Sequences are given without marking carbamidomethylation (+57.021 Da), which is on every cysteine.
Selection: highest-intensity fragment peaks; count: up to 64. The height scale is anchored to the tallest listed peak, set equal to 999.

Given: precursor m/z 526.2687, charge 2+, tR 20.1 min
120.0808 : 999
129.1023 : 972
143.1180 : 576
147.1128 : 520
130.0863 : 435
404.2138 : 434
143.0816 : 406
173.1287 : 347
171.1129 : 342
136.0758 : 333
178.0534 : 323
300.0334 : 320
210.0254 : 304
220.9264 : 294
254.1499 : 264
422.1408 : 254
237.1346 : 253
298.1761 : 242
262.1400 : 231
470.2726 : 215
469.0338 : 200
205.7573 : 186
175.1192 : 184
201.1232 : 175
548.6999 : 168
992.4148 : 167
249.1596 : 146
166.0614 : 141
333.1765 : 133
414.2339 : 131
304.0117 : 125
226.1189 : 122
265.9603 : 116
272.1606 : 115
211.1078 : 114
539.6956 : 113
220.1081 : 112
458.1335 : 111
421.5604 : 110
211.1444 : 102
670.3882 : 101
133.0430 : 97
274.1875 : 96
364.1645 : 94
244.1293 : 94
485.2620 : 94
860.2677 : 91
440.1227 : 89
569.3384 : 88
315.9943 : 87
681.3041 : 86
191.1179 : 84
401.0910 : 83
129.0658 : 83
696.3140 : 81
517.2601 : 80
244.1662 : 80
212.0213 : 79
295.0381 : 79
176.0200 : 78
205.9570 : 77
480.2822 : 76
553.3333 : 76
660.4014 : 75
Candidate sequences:
1. QPIYM(ox)EVR 90%
Backbone bonds with an ion: 3 of 7
Observed mass: 1050.523 Da
Order not fixed by the main ion series: Q1-P2, I3-E6
Fragment ions:
120.0808 : 999 ?
129.1023 : 972 ?
143.1180 : 576 ?
147.1128 : 520 ?
130.0863 : 435 ?
404.2138 : 434 ?
143.0816 : 406 ?
173.1287 : 347 ?
171.1129 : 342 ?
136.0758 : 333 imm Y
178.0534 : 323 ?
300.0334 : 320 ?
210.0254 : 304 ?
220.9264 : 294 ?
254.1499 : 264 ?
422.1408 : 254 ?
237.1346 : 253 ?
298.1761 : 242 ?
262.1400 : 231 ?
470.2726 : 215 ?
469.0338 : 200 ?
205.7573 : 186 ?
175.1192 : 184 y(1)
201.1232 : 175 ?
548.6999 : 168 ?
992.4148 : 167 ?
249.1596 : 146 ?
166.0614 : 141 ?
333.1765 : 133 ?
414.2339 : 131 ?
304.0117 : 125 ?
226.1189 : 122 b(2)
265.9603 : 116 ?
272.1606 : 115 ?
211.1078 : 114 ?
539.6956 : 113 ?
220.1081 : 112 ?
458.1335 : 111 ?
421.5604 : 110 ?
211.1444 : 102 ?
670.3882 : 101 ?
133.0430 : 97 ?
274.1875 : 96 y(2)
364.1645 : 94 ?
244.1293 : 94 ?
485.2620 : 94 ?
860.2677 : 91 ?
440.1227 : 89 ?
569.3384 : 88 ?
315.9943 : 87 ?
681.3041 : 86 ?
191.1179 : 84 ?
401.0910 : 83 ?
129.0658 : 83 ?
696.3140 : 81 y(5)-NH3
517.2601 : 80 parent-H2O++
244.1662 : 80 ?
212.0213 : 79 ?
295.0381 : 79 ?
176.0200 : 78 ?
205.9570 : 77 ?
480.2822 : 76 ?
553.3333 : 76 ?
660.4014 : 75 ?

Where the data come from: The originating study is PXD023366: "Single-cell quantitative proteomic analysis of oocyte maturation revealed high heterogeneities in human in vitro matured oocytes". Sample source (organism): Homo sapiens. Sample conditions: material: oocyte (single cell); time: germinal vesicle stage; treatment: none (immature). The sample was digested using trypsin. The peptide ions were fragmented by HCD; the mass spectrometer was Q Exactive HF.